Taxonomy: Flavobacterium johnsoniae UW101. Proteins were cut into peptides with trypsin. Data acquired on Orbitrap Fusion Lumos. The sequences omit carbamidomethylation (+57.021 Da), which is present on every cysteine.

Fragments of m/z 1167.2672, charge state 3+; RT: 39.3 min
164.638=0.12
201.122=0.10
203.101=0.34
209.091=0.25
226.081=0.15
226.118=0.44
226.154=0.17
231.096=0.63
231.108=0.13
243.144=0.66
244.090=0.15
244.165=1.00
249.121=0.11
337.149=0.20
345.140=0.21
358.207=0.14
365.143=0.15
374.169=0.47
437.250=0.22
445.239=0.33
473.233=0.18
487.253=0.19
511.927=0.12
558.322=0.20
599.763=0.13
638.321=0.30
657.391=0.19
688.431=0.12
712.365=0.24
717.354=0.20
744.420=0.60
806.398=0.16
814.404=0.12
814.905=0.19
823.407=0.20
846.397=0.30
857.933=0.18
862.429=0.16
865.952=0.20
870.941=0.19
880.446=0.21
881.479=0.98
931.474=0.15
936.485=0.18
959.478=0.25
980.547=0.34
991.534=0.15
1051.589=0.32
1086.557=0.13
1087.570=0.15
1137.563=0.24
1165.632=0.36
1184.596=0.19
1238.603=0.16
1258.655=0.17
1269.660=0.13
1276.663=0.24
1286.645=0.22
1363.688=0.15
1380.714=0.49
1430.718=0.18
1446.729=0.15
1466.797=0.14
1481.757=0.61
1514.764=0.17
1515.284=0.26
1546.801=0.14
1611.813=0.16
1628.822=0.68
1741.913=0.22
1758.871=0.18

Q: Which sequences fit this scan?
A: {"TENKPFELKDLNESLIFTSQNAVHSVLSNPK": "99%"}

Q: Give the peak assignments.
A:
- int. SL, 201.122
- a(2), 203.101
- int. EN-H2O, 226.081
- y(2)-H2O, 226.154
- b(2), 231.096
- int. NK, 243.144
- int. EN, 244.090
- y(2), 244.165
- int. FT, 249.121
- b(3), 345.140
- y(3), 358.207
- int. PFE, 374.169
- int. HSVL, 437.250
- y(4), 445.239
- b(4), 473.233
- int. PFEL, 487.253
- y(5), 558.322
- y(6), 657.391
- b(6), 717.354
- y(7), 744.420
- y(15)-NH3++, 806.398
- b(14)-H2O++, 814.404
- b(14)-H2O++ isotope, 814.905
- b(14)++, 823.407
- b(7), 846.397
- b(15)-H2O++, 870.941
- y(8), 881.479
- b(16)++, 936.485
- b(8), 959.478
- y(9), 980.547
- y(10), 1051.589
- b(9), 1087.570
- y(11), 1165.632
- b(10)-H2O, 1184.596
- y(12)-NH3, 1276.663
- y(13)-NH3, 1363.688
- y(13), 1380.714
- y(14), 1481.757
- y(15)-NH3, 1611.813
- y(15), 1628.822
- y(16), 1741.913
- b(15), 1758.871

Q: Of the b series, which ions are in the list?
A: b2, b3, b4, b6, b7, b8, b9, b14, b15 and b16.

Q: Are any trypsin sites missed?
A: 1, namely after K9.

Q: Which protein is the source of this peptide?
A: Uroporphyrinogen-III synthase (Fjoh_0945, A5FLE6), residues 36 to 66.

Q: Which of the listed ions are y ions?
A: y2, y3, y4, y5, y6, y7, y8, y9, y10, y11, y13, y14, y15 and y16.